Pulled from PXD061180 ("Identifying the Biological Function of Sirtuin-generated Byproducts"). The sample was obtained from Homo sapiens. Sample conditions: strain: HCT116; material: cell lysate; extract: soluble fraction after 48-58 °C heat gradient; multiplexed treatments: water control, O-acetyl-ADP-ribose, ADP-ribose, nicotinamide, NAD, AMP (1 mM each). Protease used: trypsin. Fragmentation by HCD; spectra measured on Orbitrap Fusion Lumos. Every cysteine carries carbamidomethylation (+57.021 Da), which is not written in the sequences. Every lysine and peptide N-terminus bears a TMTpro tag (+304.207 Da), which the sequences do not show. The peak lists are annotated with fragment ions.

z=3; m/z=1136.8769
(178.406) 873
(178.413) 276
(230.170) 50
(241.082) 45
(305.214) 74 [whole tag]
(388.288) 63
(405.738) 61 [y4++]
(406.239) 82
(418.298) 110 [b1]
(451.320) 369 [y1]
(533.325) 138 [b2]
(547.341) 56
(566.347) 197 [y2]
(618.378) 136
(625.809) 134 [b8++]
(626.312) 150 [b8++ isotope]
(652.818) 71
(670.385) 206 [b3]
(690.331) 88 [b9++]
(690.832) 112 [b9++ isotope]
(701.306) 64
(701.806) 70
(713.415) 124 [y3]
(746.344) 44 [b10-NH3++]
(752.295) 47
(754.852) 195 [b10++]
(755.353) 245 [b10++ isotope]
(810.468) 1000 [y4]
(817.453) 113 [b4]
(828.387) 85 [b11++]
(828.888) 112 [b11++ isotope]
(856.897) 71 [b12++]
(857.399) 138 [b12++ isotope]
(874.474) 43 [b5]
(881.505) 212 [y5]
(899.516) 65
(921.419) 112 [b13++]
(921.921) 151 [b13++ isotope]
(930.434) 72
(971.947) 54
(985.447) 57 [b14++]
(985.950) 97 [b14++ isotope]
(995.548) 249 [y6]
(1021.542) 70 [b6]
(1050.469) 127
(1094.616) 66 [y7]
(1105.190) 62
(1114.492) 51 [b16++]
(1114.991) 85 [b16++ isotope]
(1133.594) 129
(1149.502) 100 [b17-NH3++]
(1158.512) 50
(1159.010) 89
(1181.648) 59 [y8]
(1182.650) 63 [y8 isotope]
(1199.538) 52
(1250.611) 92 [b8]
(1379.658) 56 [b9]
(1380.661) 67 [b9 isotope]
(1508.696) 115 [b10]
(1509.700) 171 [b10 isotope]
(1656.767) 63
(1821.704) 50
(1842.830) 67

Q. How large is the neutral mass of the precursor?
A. By the relation M = (m/z − 1.00728) × 3, M is 3407.609 Da.

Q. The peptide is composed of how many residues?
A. The peptide has 24 residues.

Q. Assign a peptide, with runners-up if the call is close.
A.
* IDHFGFNDEEFGEQEESVNAPFDK (near certain)

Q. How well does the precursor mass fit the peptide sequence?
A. The error is +0.3 ppm, given a calculated m/z of 1136.8766.

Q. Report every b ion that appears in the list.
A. b1, b2, b3, b4, b5, b6, b8, b9, b10, b11, b12, b13, b14 and b16.